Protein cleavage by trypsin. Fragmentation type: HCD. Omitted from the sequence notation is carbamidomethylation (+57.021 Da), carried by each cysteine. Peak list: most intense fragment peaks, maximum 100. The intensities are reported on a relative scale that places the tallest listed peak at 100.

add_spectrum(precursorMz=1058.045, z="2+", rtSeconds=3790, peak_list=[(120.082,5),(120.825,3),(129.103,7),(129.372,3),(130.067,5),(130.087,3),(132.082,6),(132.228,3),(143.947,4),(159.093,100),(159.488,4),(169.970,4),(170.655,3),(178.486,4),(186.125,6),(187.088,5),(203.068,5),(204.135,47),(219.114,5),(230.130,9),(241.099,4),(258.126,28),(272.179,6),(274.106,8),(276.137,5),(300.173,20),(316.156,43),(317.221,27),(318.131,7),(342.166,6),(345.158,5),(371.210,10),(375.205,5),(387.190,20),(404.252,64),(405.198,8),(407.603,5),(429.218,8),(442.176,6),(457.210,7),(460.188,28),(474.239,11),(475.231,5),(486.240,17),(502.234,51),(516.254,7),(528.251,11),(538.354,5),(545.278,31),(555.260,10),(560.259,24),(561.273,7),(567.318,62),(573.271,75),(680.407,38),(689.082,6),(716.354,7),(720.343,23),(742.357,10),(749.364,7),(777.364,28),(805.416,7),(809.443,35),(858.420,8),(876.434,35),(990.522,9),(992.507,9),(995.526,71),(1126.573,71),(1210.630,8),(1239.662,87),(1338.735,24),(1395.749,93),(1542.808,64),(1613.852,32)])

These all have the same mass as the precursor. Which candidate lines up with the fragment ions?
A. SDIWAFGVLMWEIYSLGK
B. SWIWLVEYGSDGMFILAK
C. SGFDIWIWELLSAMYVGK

SDIWAFGVLMWEIYSLGK, option A.

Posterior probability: 99%
Fragment assignments:
120.082 → immonium F
129.103 → y1-H2O
130.087 → y1-NH3
159.093 → immonium W
186.125 → y2-H2O
203.068 → b2
204.135 → y2
219.114 → AF internal
230.130 → WA-CO internal
258.126 → WA internal
272.179 → IW-CO internal
276.137 → AFG internal
300.173 → IW internal
316.156 → b3
317.221 → y3
318.131 → MW internal
371.210 → IWA internal
375.205 → AFGV internal
404.252 → y4
405.198 → WAF internal
429.218 → WEI internal
474.239 → a4
486.240 → DIWA internal
502.234 → b4
545.278 → a5
555.260 → b5-H2O
560.259 → LMWE internal
567.318 → y5
573.271 → b5
680.407 → y6
720.343 → b6
749.364 → a7
777.364 → b7
809.443 → y7
858.420 → b8-H2O
876.434 → b8
995.526 → y8
1126.573 → y9
1239.662 → y10
1338.735 → y11
1395.749 → y12
1542.808 → y13
1613.852 → y14